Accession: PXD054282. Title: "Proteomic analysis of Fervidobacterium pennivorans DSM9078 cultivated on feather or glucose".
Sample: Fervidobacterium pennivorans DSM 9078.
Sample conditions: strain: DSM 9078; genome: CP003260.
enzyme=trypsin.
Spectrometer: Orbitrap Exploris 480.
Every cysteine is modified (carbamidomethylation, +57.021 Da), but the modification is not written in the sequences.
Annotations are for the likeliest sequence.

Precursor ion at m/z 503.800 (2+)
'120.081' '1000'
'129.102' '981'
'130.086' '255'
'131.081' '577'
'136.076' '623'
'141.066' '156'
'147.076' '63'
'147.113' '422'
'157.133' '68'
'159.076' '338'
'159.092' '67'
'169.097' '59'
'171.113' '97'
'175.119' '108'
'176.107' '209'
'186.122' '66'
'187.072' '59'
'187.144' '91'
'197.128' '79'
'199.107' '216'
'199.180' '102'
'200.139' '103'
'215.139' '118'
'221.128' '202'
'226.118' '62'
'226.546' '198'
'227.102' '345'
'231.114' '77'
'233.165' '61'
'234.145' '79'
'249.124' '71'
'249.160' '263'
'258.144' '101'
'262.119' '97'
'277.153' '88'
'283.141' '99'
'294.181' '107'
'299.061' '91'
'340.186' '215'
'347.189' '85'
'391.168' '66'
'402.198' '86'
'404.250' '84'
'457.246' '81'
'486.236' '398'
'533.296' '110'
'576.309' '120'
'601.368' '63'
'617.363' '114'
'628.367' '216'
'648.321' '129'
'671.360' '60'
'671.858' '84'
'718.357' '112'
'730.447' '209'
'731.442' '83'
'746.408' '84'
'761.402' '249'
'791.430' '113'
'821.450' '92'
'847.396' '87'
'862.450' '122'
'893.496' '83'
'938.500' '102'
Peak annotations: 147.113 = y_1, 730.447 = y_7, 893.496 = y_8, 277.153 = b_2, 617.363 = b_5, 129.102 = y_1-H2O, 130.086 = y_1-NH3, 249.160 = a_2, 136.076 = Imm-Y
Top hit: LYLINSGVK
Assignment confidence: very likely
Calculated mass: 1005.5859 Da | Share of listed intensity explained: 28% | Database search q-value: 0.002 | Observed mass: 1005.585 Da
Probably mixed in: SAIDGKFYPALAEK (3+, m/z 503.94): 159.076 = b_2, 347.189 = y_3, 628.367 = y_6, 791.430 = y_7, 938.500 = y_8